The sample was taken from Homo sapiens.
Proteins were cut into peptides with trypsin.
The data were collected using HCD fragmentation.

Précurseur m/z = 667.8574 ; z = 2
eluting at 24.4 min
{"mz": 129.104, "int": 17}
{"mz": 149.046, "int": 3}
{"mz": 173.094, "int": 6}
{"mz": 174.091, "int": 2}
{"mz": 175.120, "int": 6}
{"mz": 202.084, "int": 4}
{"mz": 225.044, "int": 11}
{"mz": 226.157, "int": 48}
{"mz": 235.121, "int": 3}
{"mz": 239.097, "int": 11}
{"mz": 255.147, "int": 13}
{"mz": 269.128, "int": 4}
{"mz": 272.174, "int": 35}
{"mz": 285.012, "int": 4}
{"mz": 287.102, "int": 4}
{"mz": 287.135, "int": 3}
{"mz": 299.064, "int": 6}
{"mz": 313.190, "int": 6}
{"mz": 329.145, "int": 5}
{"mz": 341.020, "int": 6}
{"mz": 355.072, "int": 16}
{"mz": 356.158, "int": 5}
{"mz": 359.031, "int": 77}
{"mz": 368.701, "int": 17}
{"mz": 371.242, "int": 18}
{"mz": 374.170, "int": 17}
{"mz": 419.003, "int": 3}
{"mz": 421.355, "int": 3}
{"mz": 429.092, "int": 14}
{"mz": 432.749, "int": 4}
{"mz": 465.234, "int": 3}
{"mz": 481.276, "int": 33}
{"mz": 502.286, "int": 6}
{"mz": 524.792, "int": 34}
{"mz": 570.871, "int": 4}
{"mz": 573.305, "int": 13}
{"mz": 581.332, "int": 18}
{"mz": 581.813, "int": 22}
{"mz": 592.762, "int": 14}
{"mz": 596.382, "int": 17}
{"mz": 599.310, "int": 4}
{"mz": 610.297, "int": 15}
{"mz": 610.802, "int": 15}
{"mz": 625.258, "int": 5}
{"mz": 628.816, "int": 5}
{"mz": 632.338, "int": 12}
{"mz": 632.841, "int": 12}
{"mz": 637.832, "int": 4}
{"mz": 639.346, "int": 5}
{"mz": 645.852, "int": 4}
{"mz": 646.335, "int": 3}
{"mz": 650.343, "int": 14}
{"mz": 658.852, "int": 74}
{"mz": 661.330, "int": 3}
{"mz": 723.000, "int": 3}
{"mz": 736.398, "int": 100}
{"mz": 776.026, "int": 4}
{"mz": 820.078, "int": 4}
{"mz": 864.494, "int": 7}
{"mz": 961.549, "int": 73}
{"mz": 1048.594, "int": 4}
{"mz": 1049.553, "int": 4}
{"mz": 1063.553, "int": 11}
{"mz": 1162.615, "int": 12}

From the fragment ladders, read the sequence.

The precursor sits at m/z 667.8574 with charge 2+, so the neutral mass is 1333.700 Da.

y series read C-terminus first; origin at water plus a proton (19.018):
y1 175.120: +156.102 = R
y2 272.174: +97.054 = P
y3 371.242: +99.068 = V
y4 502.286: +131.044 = M
y5 639.346: +137.060 = H
y6 736.398: +97.052 = P
y7 864.494: +128.096 = K
y8 961.549: +97.055 = P
y9 1048.594: +87.045 = S
How far from the last y ion to MH+? 286.11 = unidentified residues

From the N-terminus, the b series, with one proton (1.007) as its origin:
b2 173.094: +172.087 = a gap (could be A + T, in either order)
b3 287.135: +114.041 = N
b4 374.170: +87.035 = S
b6 599.310: +225.140 = a gap (could be K + P, in either order)

Together the steps give <gap 172.087>NSPKPHMVPR, with each open stretch written as its mass.

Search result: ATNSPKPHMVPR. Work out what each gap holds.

172.087: AT, 172.085 by calculation
The whole peptide comes to 1333.692 Da, against 1333.700 measured.

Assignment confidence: secure, 99%
Marked peaks: b2 173.094; y1 175.120; int. NS 202.084; int. PK 226.157; int. PH 235.121; y2-17 255.147; b3-18 269.128; y2 272.174; b3 287.135; int. SPK 313.190; b4-18 356.158; y6^2+ 368.701; y3 371.242; b4 374.170; y7^2+ 432.749; int. PHMV 465.234; y8^2+ 481.276; y4 502.286; y9^2+ 524.792; y10-17^2+ 573.305; y10^2+ 581.813; b6 599.310; y11^2+ 632.338; y11^2+ M+1 632.841; y5 639.346; prec-18^2+ 658.852; y6 736.398; y7 864.494; y8 961.549; y9 1048.594; b10 1063.553; y10 1162.615